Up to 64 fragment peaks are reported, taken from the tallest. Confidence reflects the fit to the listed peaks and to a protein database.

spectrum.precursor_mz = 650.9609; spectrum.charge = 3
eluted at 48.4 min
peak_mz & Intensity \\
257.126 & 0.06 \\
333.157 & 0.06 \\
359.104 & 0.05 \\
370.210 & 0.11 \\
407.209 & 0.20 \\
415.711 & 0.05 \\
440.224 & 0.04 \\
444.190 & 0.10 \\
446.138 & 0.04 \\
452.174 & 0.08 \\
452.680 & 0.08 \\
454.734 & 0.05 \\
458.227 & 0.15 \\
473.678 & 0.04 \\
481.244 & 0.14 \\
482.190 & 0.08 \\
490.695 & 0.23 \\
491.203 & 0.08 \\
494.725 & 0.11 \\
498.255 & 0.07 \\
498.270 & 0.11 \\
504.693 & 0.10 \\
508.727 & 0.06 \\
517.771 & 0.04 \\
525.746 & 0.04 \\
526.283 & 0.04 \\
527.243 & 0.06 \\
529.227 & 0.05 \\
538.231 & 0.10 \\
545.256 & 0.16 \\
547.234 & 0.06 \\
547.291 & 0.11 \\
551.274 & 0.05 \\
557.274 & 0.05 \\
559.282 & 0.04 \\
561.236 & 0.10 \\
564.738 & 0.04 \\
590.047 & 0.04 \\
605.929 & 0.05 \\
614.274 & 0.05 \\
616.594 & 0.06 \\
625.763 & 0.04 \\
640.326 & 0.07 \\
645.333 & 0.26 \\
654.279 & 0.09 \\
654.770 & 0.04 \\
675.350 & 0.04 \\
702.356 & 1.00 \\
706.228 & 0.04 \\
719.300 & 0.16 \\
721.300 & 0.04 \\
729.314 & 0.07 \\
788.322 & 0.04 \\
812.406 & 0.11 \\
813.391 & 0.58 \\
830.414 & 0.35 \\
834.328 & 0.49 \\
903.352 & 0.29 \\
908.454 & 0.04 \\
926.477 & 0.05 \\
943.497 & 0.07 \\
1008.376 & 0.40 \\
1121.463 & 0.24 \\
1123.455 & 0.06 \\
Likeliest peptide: KEAESC[Propionamide]DC[Propionamide]LQGFQLTH
P(correct): 0.99
Modifications: propionamide on C6 and propionamide on C8; Chemical formula: C81H127N23O29S2; Mass error: -0.1 ppm; Intensity explained: 62%; Bond coverage: 11 of 15; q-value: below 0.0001; Precursor neutral mass: 1949.861 Da; Peptide ends: one end was not made by the enzyme; Order taken from the database: K1-E4, T15-H16
Peak assignments: 257.126 -> y2 | 333.157 -> QGF internal | 370.210 -> y3 | 415.711 -> y7²⁺ | 458.227 -> b4 | 481.244 -> y4-NH3 | 498.270 -> y4 | 504.693 -> b8²⁺ | 527.243 -> b5-H2O | 545.256 -> b5 | 559.282 -> y9²⁺ | 561.236 -> b9²⁺ | 645.333 -> y5 | 702.356 -> y6 | 719.300 -> b6 | 812.406 -> y7-H2O | 813.391 -> y7-NH3 | 830.414 -> y7 | 834.328 -> b7 | 926.477 -> y8-NH3 | 943.497 -> y8 | 1008.376 -> b8 | 1121.463 -> b9

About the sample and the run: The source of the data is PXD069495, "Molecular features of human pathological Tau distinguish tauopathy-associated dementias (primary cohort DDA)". Taxon: Homo sapiens. Recorded for this sample: material: cerebral cortex; clinical group: chronic traumatic encephalopathy; extract: sarkosyl-insoluble fraction. Cleaved with trypsin. The peptides were measured on timsTOF Pro.